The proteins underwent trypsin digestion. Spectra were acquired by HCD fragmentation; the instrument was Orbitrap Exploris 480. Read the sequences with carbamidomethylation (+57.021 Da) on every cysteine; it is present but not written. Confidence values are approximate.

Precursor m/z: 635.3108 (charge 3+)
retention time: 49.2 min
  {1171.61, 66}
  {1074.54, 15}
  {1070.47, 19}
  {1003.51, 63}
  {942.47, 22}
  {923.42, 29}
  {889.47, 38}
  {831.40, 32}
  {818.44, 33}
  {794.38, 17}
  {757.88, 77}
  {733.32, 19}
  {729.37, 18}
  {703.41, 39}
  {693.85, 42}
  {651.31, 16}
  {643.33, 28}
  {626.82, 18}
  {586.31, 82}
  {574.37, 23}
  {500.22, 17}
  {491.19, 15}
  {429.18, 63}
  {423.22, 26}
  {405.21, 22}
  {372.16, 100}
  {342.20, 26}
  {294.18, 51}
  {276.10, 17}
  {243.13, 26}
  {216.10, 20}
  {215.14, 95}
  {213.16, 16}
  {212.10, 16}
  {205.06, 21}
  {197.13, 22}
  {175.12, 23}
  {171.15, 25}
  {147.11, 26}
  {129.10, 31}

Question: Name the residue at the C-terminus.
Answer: K, that is, lysine.

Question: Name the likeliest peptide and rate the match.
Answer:
1. EIM(+15.99)GATNPANADEGTIRK: 99%

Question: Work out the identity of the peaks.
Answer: 129.10 y1-H2O | 147.11 y1 | 205.06 int. M(+15.99)G | 212.10 int. NP | 215.14 a2 | 216.10 int. TN | 243.13 b2 | 276.10 int. M(+15.99)GA | 372.16 b3-H2O | 429.18 b4-H2O | 500.22 b5-H2O | 586.31 y11²⁺ | 643.33 y12²⁺ | 693.85 y13²⁺ | 703.41 y6 | 729.37 y14²⁺ | 733.32 b7 | 757.88 y15²⁺ | 818.44 y7 | 831.40 y16²⁺ | 889.47 y8 | 1003.51 y9 | 1171.61 y11

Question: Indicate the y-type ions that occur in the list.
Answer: y1, y6, y7, y8, y9, y11, y12, y13, y14, y15 and y16.